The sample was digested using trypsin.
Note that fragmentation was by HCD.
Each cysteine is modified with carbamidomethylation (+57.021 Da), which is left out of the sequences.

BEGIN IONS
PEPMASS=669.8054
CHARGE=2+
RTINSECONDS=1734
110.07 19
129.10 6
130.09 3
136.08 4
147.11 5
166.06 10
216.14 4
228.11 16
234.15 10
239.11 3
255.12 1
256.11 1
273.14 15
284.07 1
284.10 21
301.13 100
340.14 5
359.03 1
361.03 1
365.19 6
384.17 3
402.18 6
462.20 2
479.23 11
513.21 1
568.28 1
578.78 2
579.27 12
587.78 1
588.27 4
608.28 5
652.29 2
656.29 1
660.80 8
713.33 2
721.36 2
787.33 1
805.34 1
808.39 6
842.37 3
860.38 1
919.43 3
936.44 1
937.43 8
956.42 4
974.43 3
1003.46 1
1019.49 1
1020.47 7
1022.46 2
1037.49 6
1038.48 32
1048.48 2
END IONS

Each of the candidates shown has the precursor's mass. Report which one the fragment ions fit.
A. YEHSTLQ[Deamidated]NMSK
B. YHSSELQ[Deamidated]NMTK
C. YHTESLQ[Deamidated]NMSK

Answer: C
b and y ions matched in the spectrum: 9 for A, 4 for B and 14 for C.

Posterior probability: 99%
Assigned peaks: imm. H (110.07), y(1)-H2O (129.10), y(1)-NH3 (130.09), imm. Y (136.08), y(1) (147.11), y(2)-H2O (216.14), y(2) (234.15), internal HT (239.11), a(2) (273.14), b(2) (301.13), y(3) (365.19), b(3)-H2O (384.17), b(3) (402.18), y(4)-NH3 (462.20), y(4) (479.23), b(4)-H2O (513.21), y(10)-H2O++ (579.27), y(10)++ (588.27), y(5) (608.28), prec-H2O++ (660.80), b(6)-H2O (713.33), y(6) (721.36), y(7) (808.39), b(7)-H2O (842.37), b(7) (860.38), y(8)-H2O (919.43), y(8) (937.43), b(8)-H2O (956.42), b(8) (974.43), y(9)-H2O (1020.47), y(9) (1038.48)